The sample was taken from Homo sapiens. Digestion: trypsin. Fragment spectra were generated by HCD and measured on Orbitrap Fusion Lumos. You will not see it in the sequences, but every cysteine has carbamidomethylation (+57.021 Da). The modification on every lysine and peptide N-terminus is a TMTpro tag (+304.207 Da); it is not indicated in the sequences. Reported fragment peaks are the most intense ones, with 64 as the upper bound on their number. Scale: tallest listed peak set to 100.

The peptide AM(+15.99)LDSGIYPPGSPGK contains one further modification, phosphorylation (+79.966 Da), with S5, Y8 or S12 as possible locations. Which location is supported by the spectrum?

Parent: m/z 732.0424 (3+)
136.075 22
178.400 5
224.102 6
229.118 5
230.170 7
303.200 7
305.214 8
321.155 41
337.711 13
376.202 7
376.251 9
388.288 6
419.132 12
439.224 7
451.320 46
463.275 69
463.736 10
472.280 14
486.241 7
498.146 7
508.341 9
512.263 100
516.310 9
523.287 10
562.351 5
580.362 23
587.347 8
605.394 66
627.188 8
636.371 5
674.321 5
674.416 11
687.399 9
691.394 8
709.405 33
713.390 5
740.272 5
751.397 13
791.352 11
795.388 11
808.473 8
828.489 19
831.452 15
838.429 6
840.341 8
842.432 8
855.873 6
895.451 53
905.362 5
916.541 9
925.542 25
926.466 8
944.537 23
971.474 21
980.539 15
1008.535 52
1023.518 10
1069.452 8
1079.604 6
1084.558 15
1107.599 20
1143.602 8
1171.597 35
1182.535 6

It is S12, and not Y8, that fits y6^2 at 463.736, y7^2 at 512.263 and b8 at 1171.597. Compatible with y7^2 at 512.263, b6 at 895.451 and b7 at 1008.535: S12. Not compatible: S5. Answer: S12 (AM(+15.99)LDSGIYPPGS(+79.97)PGK).

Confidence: 99%
Labelled peaks: 136.08: Y immonium | 229.12: internal-LD | 303.20: y3^2 | 305.21: intact tag | 337.71: y4-H3PO4^2 | 376.25: b1 | 419.13: internal-PPGS(+79.97) | 451.32: y1 | 463.28: y7-H3PO4^2 | 463.74: y6^2 | 508.34: y2 | 512.26: y7^2 | 523.29: b2 | 605.39: y3 | 636.37: b3 | 674.42: y4-H3PO4 | 687.40: b4-CH4SO | 751.40: b4 | 828.49: y6-H3PO4 | 831.45: b6-CH4SO | 838.43: b5 | 895.45: b6 | 925.54: y7-H3PO4 | 926.47: y6 | 944.54: b7-CH4SO | 980.54: a7 | 1008.54: b7 | 1023.52: y7 | 1107.60: b8-CH4SO | 1143.60: a8 | 1171.60: b8